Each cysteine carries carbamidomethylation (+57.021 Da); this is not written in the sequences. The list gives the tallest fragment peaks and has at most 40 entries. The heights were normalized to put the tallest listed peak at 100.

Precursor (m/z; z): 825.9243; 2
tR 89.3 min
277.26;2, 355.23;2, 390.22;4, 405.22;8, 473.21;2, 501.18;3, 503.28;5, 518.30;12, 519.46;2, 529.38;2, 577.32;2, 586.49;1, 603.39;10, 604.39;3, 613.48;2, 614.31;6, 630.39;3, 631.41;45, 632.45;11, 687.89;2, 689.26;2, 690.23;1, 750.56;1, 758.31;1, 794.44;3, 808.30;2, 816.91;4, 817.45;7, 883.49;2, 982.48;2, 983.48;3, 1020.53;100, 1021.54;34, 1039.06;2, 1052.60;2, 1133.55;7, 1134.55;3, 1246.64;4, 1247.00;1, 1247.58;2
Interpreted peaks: 577.32 is y(5), 794.44 is y(7) +GC, 1020.53 is y(9) +PE, 1133.55 is y(10) +L, 1246.64 is y(11) +L, 687.89 is y(12)^2 +Q, 277.26 is b(2) +YL, 405.22 is b(3) +Q, 518.30 is b(4) +L, 631.41 is b(5) +L, 501.18 is b(4)-NH3, 614.31 is b(5)-NH3, 603.39 is a(5), 816.91 is prec-H2O^2, 519.46 is b(4) iso1, 632.45 is b(5) iso1, 1021.54 is y(9) iso1, 1134.55 is y(10) iso1
Matches:
  YLQLLPEGCTISTR [good, 90%]
Modifications: only the fixed ones
Calculated mass: 1649.8447 Da
Measured neutral mass: 1649.834 Da
Order not shown by the fragments: Y1-L2, P6-E7, G8-C9, T10-R14

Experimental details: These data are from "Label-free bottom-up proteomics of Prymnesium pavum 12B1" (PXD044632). This sample is of Prymnesium parvum origin. Protease used: trypsin. For these measurements the instrument was Orbitrap Fusion and fragmentation was done by CID. Fragment tolerance: 0.5 m/z.